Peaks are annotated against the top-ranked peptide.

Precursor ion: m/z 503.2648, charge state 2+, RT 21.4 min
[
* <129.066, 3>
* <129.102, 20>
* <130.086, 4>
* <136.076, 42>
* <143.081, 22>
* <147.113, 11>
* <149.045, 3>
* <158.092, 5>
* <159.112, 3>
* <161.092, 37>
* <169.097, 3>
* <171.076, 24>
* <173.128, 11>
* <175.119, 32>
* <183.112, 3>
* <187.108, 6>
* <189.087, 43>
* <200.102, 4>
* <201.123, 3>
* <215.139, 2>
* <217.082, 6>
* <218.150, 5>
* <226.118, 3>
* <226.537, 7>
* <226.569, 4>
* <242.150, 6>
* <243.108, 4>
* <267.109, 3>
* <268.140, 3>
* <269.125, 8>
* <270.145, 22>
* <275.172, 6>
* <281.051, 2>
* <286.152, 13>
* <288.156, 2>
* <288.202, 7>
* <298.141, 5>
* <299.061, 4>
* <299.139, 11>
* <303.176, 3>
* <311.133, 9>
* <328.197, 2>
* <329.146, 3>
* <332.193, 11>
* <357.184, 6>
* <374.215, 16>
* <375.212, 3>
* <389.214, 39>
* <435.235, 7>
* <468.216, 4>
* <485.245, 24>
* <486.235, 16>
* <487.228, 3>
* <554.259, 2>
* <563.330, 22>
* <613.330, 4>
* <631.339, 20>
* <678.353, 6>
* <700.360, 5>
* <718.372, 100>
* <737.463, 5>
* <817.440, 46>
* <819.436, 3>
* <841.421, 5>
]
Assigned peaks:
147.113 y1 +K
218.150 y2 +A
275.172 y3 +G
332.193 y4 +G
389.214 y5 +G
631.339 y7 +EI
718.372 y8 +S
817.440 y9 +V
189.087 b2 +ST
288.156 b3 +V
129.102 y1-H2O
130.086 y1-NH3
201.123 y2-NH3
613.330 y7-H2O
700.360 y8-H2O
171.076 b2-H2O
270.145 b3-H2O
161.092 a2
129.066 GA internal
159.112 VS-CO internal
169.097 VS-H2O internal
187.108 VS internal
217.082 SE internal
243.108 GGGA internal
Peptide: STVSEIGGGAK
Certainty: 0.99
Also possible: -
Monoisotopic mass: 1004.5138 Da; Precursor mass error: +1.2 ppm; Share of listed intensity explained: 56%; Protein match: Acetyl/propionyl-CoA carboxylase, alpha subunit (Ferpe_1624, H9UDU0); Protein positions: 66-76

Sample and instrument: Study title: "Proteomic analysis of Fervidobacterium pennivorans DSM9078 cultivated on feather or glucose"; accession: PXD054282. The origin of the sample is Fervidobacterium pennivorans DSM 9078. Experimental condition: strain: DSM 9078; genome: CP003260. Proteolysis was carried out with trypsin. The mass spectrometer was Orbitrap Exploris 480.